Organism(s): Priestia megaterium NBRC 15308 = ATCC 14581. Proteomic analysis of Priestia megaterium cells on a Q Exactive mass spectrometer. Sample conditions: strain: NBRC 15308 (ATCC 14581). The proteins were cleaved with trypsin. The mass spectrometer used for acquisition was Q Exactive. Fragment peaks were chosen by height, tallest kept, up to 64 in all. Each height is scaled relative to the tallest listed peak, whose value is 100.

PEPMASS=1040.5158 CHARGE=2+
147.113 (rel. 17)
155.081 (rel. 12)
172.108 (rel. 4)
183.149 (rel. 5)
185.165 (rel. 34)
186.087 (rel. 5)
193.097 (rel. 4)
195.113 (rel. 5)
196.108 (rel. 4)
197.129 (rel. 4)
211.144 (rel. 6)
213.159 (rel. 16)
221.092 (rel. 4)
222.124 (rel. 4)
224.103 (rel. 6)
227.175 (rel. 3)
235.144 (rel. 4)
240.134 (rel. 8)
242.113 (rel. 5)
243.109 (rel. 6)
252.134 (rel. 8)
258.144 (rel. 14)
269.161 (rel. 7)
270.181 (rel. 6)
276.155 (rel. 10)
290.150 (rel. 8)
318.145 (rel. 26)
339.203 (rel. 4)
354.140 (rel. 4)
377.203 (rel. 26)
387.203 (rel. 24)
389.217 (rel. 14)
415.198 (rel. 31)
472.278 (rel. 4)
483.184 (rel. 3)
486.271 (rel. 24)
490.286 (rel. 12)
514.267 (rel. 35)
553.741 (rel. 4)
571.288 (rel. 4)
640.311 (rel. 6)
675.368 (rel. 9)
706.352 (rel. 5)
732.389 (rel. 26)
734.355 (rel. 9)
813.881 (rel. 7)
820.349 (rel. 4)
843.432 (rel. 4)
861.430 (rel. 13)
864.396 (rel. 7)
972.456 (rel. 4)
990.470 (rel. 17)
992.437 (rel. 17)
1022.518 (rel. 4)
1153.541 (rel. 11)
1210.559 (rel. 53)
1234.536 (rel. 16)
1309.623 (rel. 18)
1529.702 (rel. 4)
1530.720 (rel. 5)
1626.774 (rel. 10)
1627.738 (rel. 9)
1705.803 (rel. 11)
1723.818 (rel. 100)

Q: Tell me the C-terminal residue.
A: Lysine, K.

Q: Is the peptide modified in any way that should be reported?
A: None to report.

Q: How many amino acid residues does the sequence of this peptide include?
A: Length: 20 residues.

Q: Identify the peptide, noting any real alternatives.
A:
1. LVGSPPGYVGYEEGGQLTEK - very strong

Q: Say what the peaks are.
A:
y1+: 147.113
y2+: 276.155
y3+: 377.203
y4+: 490.286
y6+: 675.368
y7+: 732.389
y8+: 861.430
y9+: 990.470
y10+: 1153.541
y11+: 1210.559
y12+: 1309.623
y14+: 1529.702
y15+: 1626.774
y15++: 813.881
y16+: 1723.818
b2+: 213.159
b3+: 270.181
y2-H2O+: 258.144
y4-H2O+: 472.278
y9-H2O+: 972.456
y16-H2O+: 1705.803
b4-H2O+: 339.203
a2+: 185.165
internal PG: 155.081
internal GQ: 186.087
internal GY-CO: 193.097
internal PP: 195.113
internal GY: 221.092
internal GSP-H2O: 224.103
internal GSP: 242.113
internal GGQ: 243.109
internal PPG: 252.134
internal PGY: 318.145
internal PPGY: 415.198
internal PPGYV: 514.267
internal PPGYVG: 571.288

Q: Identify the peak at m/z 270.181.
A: Peak m/z 270.181 -> b3+: the first 3 residues (LVG), charge 1+.